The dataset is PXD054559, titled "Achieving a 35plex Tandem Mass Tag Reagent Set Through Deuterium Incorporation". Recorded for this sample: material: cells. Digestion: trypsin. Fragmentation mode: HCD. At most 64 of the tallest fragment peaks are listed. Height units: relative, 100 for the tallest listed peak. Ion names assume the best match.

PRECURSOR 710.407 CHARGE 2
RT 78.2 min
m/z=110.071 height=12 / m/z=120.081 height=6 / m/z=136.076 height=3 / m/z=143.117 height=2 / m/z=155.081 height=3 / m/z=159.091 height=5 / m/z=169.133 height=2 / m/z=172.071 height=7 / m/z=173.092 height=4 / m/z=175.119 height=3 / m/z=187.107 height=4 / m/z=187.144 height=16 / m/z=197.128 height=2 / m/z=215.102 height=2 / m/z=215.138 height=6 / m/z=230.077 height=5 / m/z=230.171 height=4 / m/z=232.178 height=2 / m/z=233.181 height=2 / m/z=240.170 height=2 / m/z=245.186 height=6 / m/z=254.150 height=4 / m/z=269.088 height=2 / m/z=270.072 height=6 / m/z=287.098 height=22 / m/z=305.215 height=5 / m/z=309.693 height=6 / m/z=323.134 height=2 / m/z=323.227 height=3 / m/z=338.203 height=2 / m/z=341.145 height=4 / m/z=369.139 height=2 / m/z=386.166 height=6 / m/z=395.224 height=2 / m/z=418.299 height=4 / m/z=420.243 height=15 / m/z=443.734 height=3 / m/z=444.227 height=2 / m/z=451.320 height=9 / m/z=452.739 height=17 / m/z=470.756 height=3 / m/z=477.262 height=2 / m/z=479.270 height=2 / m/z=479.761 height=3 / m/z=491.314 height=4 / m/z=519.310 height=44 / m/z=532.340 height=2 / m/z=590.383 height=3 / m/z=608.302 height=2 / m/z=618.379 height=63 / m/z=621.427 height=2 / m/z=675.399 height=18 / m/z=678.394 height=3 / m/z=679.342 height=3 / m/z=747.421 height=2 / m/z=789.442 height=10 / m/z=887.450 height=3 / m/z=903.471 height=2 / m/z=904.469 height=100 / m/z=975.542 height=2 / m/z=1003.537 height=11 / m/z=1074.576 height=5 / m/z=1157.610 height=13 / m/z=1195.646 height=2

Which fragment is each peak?
245.186 -> y2; 420.243 -> b1; 519.310 -> b2; 618.379 -> b3; 675.399 -> b4; 789.442 -> b5; 904.469 -> b6; 1003.537 -> b7; 1074.576 -> b8; 887.450 -> b6-NH3; 1157.610 -> b9-H2O; 491.314 -> a2; 590.383 -> a3; 975.542 -> a7; 155.081 -> internal AT-H2O; 172.071 -> internal GN; 173.092 -> internal AT; 187.107 -> internal DV-CO; 187.144 -> internal TI-CO; 197.128 -> internal TI-H2O; 215.102 -> internal DV; 215.138 -> internal TI; 230.077 -> internal ND; 287.098 -> internal GND; 386.166 -> internal VGND; 305.215 -> intact tag

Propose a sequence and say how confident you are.
[+304.2071]-DVVGNDVATIL
Confidence in the match: near certain
Close rivals: nothing close

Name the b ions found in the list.
b1, b2, b3, b4, b5, b6, b7 and b8.

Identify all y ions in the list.
y2.

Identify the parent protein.
Actin-binding protein WASF2 (WASF2, Q9Y6W5), residues 463 to 473.